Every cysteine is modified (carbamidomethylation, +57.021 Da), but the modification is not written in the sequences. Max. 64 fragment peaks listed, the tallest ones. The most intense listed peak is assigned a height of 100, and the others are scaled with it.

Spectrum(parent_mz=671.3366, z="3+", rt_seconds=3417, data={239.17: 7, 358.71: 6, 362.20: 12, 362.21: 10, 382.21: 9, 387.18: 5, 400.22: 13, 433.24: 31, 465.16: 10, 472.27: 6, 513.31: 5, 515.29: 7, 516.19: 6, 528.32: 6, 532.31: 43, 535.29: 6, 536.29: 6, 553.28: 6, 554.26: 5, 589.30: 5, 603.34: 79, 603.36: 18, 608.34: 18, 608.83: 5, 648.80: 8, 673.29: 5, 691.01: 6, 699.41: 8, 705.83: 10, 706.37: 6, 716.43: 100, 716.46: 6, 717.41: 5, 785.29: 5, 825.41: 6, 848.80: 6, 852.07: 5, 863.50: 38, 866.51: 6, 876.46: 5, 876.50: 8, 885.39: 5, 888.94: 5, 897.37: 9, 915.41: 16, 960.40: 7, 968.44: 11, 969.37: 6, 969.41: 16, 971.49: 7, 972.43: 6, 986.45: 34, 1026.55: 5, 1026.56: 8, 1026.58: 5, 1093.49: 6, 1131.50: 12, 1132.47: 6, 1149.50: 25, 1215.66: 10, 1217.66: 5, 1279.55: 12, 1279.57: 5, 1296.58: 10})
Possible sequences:
#1 TALNLGDDDAYFLAVASQK: firm
Mods: none; Formula: C89H138N22O31; Theoretical neutral mass: 2010.9898 Da; Error: -0.9 ppm; Explained intensity: 64%; Backbone bonds with an ion: 10 of 18; Protein match: Glutamyl-tRNA(Gln) amidotransferase subunit E (gatE, A0ABY6HRA0); Residues: 389-407; Stretches of unproven order: T1-N4, G6-D9, S17-K19
Assigned peaks: 362.21 is y_3 +SQK, 433.24 is y_4 +A, 532.31 is y_5 +V, 603.34 is y_6 +A, 716.43 is y_7 +L, 358.71 is y_7++, 863.50 is y_8 +F, 1026.56 is y_9 +Y, 400.22 is b_4, 513.31 is b_5 +L, 915.41 is b_9, 986.45 is b_10 +A, 1149.50 is b_11 +Y, 1296.58 is b_12 +F, 515.29 is y_5-NH3, 699.41 is y_7-NH3, 382.21 is b_4-H2O, 968.44 is b_10-H2O, 969.41 is b_10-NH3, 1131.50 is b_11-H2O, 1132.47 is b_11-NH3, 1279.55 is b_12-NH3, 465.16 is DDAY internal

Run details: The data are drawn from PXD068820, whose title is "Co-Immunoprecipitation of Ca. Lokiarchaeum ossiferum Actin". Sample organism: Candidatus Lokiarchaeum ossiferum. Conditions of this sample: material: formaldehyde-crosslinked cell lysate; treatment: anti-Lokiactin antibody pull-down; extract: immunoprecipitation, on-bead digest. Proteins were subjected to digestion with trypsin. What were the spectra measured on? timsTOF HT.